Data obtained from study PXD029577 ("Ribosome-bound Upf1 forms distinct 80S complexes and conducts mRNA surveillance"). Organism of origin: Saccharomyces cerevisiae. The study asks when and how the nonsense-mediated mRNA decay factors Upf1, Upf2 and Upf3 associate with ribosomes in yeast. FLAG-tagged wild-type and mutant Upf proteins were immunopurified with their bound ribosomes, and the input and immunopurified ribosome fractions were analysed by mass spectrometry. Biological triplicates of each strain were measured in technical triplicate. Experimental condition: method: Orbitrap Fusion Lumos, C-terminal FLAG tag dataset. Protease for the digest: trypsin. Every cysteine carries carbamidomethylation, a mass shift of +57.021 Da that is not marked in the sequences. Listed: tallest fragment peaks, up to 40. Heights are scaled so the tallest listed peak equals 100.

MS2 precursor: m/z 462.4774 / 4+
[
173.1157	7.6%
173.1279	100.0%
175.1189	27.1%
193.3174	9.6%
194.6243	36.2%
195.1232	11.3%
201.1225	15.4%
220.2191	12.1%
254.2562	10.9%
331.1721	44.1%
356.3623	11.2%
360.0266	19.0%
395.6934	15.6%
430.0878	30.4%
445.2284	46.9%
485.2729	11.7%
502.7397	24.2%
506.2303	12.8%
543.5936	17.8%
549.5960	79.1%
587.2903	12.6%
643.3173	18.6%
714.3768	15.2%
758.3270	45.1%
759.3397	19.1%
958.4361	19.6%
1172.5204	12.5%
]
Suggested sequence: SLLRDEEDVEGTDGRR
Conf.: firm, 99%
Modified residues: none | Formula: C73H123N25O31 | Mass error: -0.6 ppm | Share of listed intensity explained: 61% | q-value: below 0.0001 | Taxon: Saccharomyces cerevisiae
Explained peaks: 173.1279 = a2+ | 549.5960 = y14+++ | 445.2284 = y8++ | 331.1721 = y6++ | 194.6243 = y3++ | 175.1189 = y1+ | 502.7397 = y9++ | 395.6934 = y7++ | 201.1225 = b2+ | 714.3768 = b6+ | 587.2903 = y15+++